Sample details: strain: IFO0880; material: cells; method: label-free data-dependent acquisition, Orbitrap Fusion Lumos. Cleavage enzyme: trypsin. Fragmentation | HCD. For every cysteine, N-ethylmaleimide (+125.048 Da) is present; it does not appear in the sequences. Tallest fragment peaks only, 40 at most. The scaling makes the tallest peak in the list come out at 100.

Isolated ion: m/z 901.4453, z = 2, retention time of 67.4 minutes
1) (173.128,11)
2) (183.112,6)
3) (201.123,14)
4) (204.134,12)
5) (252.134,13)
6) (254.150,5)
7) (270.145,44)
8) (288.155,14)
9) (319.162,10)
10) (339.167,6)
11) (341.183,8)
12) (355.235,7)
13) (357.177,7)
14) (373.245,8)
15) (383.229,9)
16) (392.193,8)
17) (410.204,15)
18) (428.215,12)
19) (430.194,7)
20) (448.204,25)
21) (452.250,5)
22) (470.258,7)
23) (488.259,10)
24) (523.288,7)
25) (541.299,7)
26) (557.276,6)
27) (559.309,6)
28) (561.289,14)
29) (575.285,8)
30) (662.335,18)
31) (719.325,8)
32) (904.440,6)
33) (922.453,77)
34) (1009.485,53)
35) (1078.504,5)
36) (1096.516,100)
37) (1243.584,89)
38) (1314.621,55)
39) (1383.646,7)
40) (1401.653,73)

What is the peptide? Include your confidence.
1. LSSLSAFSSPYTIEDGK [very high]

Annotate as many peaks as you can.
1096.52: y10
1243.58: y11
922.45: y8
1401.65: y13
1314.62: y12
1009.49: y9
270.15: b3-H2O
448.20: y4
662.34: y6
288.16: b3
201.12: b2
561.29: y5
204.13: y2
173.13: a2
319.16: y3
383.23: b4-H2O
719.33: int(PYTIED)
1383.65: y13-H2O
430.19: y4-H2O
541.30: b6-H2O
470.26: b5-H2O
559.31: b6
904.44: y8-H2O
183.11: b2-H2O
1078.50: y10-H2O